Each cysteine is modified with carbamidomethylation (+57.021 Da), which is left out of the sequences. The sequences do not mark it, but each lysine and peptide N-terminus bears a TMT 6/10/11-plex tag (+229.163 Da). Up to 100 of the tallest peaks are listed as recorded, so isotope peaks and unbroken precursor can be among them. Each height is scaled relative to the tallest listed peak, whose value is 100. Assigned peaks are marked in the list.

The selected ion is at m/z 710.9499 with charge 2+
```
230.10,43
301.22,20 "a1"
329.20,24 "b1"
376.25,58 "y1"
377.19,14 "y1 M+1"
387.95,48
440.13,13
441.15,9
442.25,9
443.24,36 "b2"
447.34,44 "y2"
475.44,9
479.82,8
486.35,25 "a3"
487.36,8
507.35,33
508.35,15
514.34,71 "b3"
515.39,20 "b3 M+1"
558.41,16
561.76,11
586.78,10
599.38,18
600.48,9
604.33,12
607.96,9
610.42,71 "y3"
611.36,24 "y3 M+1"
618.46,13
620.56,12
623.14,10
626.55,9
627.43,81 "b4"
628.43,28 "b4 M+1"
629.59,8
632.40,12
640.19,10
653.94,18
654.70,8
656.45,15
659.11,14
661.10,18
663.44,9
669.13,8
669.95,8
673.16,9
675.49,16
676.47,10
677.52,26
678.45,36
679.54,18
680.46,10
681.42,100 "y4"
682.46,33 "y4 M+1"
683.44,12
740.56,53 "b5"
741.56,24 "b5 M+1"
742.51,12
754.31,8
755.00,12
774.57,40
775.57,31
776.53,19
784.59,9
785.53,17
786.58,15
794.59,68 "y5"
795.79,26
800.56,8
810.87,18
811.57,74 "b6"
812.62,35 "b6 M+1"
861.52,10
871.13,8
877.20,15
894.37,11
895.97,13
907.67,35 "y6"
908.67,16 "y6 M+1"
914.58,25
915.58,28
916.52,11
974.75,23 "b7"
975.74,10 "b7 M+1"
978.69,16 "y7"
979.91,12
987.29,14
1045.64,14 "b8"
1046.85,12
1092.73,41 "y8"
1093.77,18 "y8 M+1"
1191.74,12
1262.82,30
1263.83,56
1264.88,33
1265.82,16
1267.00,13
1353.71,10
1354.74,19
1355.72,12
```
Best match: VNALLAYAK [99%]
Modifications: only the fixed ones | Chemical formula: C61[13C]8H115N13[15N]2O16 | Matched intensity: 48% | Bond coverage: 8 of 8 | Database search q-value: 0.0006 | Protein's organism: Pelagomonas calceolata | Neutral mass: 1419.885 Da | Residues the ladder does not order: none

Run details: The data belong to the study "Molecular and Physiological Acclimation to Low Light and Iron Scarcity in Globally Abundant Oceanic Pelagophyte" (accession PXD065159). The sample was taken from Pelagomonas calceolata. Cell pellets lysed, proteins reduced, alkylated, trypsin digested, C18 desalted, TMT10plex labelled with pooled reference channels, five sets fractionated by high-pH C18 and analysed on an LTQ Orbitrap Velos. Recorded for this sample: strain: CCMP1756; material: cells; medium: Aquil synthetic seawater; mixed conditions: iron replete, deplete and resupply at high and low light, day and night, plus pooled reference; fraction: 4. The protein sample was treated with trypsin for digestion. Instrument: LTQ Orbitrap Velos (fragmentation by CID). The fragment scans are low resolution (about ±0.5 m/z).